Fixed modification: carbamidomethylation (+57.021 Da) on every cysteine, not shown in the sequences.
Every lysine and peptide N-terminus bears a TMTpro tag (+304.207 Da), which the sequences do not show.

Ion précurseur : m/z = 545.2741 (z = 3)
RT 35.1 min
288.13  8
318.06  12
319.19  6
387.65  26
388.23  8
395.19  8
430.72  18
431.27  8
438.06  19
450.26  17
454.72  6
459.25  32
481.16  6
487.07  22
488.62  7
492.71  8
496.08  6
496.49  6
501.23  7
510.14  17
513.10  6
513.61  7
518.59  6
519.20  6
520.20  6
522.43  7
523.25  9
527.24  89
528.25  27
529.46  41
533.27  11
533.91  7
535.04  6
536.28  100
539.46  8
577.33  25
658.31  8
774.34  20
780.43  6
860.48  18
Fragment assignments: 774.34 [y8], 387.65 [y8++], 529.46 [y11++], 577.33 [b3], 860.48 [b6], 430.72 [b6++], 658.31 [b11++], 539.46 [parent-H2O+++]
Putative IDs:
1) NASPDAPESAAGSR: 0.90
Formula: C60[13C]7H109N19[15N]2O26; Error: -1.4 ppm; Bonds covered: 3 of 13; Protein's organism: Streptomyces formicae; Neutral mass: 1632.800 Da; Order taken from the database: N1-S3, P4-A6, P7-A11, G12-R14

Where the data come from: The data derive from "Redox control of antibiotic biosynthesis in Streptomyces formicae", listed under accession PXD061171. The sample was prepared from Streptomyces formicae. Experimental condition: material: whole-cell biomass; medium: SFM agar; time: 5 days growth. Peptides were generated by digestion with trypsin. How were the spectra acquired? On Orbitrap Eclipse, using CID. Low-resolution MS/MS; allow 0.5 m/z on fragment masses.